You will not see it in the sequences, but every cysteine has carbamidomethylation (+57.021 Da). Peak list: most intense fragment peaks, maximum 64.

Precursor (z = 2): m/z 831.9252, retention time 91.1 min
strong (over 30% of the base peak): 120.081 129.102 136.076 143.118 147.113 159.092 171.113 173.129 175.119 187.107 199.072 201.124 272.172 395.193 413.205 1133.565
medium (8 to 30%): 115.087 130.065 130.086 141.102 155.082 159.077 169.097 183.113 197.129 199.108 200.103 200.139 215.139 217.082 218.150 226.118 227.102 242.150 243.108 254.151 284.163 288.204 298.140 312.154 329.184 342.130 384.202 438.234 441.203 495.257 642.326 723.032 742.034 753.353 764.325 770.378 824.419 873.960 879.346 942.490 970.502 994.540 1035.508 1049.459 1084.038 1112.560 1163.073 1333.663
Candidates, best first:
1) ESITVYSLQFGGYAK, secure
Chemical formula: C77H115N17O24; Monoisotopic mass: 1661.8301 Da; Precursor mass error: +3.5 ppm; Intensity explained: 40%; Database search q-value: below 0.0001; Protein: Heme-binding protein 1 (HEBP1, A0ABI7ZAW6); Organism: Felis catus; Observed mass: 1661.836 Da; Order not fixed by the main ion series: E1-S2, I3-V5, S7-L8, G12-Y13
Marked peaks: 147.113 -> y1, 218.150 -> y2, 438.234 -> y4, 495.257 -> y5, 642.326 -> y6, 770.378 -> y7, 970.502 -> y9, 1133.565 -> y10, 217.082 -> b2, 129.102 -> y1-H2O, 130.086 -> y1-NH3, 200.139 -> y2-H2O, 201.124 -> y2-NH3, 753.353 -> y7-NH3, 199.072 -> b2-H2O, 312.154 -> b3-H2O, 413.205 -> b4-H2O, 329.184 -> int SLQ, 120.081 -> immonium F, 136.076 -> immonium Y

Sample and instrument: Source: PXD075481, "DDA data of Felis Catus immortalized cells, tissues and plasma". The material is from Felis catus. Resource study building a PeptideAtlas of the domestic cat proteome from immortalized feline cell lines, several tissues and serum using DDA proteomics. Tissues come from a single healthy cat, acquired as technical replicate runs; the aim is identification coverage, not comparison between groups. Conditions of this sample: material: brain tissue; health: healthy. The sample was digested using trypsin. The instrument in this experiment was Q Exactive HF; ions were fragmented by HCD.